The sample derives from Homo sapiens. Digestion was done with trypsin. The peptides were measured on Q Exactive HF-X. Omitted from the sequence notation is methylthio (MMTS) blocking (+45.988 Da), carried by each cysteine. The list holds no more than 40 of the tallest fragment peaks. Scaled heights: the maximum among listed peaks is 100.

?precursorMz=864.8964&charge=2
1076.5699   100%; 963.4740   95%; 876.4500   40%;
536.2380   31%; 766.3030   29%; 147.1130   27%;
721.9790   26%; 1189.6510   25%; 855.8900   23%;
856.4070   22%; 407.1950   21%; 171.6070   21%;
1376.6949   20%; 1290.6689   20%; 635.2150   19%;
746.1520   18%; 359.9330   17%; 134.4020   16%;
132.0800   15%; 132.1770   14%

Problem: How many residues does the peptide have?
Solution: Residue count: 15.

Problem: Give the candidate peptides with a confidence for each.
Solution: CSDSTLLSNLLEEMK
Confidence in the match: 99%
Lower-ranked matches: none close

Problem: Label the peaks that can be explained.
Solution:
147.1130: y1
407.1950: y3
536.2380: y4
635.2150: b6-H2O
766.3030: b7
855.8900: p-H2O 2+
876.4500: y7
963.4740: y8
1076.5699: y9
1189.6510: y10

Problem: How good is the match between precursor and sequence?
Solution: Theoretical m/z = 864.8963, thus error = +0.1 ppm.